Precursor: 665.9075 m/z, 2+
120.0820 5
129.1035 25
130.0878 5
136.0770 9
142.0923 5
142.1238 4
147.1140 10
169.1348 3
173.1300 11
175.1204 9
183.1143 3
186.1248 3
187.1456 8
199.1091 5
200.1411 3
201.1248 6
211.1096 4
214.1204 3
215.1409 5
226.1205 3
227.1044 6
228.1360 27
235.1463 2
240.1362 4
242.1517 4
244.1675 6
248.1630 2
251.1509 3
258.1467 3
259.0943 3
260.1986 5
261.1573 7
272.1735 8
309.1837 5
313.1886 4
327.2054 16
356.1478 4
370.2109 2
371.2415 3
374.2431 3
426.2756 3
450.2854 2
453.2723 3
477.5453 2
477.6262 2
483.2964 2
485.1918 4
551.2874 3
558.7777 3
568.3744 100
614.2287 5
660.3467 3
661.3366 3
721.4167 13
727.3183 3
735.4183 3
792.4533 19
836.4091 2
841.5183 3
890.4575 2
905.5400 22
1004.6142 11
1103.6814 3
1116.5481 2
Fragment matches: y1 175.1204 | y2 272.1735 | y3 371.2415 | y7 721.4167 | y8 792.4533 | y9 905.5400 | y9++ 453.2723 | y10 1004.6142 | y11 1103.6814 | b2 228.1360 | b3 327.2054 | b4 426.2756 | b2-NH3 211.1096 | a2 200.1411 | int LAG 242.1517 | int NVV 313.1886
Candidate sequences:
1. INVVLAGGHVVPR - very high, 99%
Modifications: none; Monoisotopic mass: 1329.7881 Da; Explained intensity: 32%; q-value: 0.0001; Source protein: PAS domain-containing serine/threonine-protein kinase (PASK, Q96RG2); Protein's organism: Homo sapiens; Precursor neutral mass: 1329.800 Da; Order not shown by the fragments: I1-N2, G7-V10

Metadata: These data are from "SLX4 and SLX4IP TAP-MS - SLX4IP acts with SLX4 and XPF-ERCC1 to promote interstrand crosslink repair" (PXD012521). In terms of species, the sample is from Homo sapiens. Recorded for this sample: strain: HEK293T; material: cells; genotype: stable expression of C-terminal SFB-tagged SLX4IP; treatment: untreated; extract: tandem affinity purification (streptavidin and S-protein beads). Enzymatic digestion was performed using trypsin. Peptides were fragmented with HCD and the spectra were recorded on Q Exactive.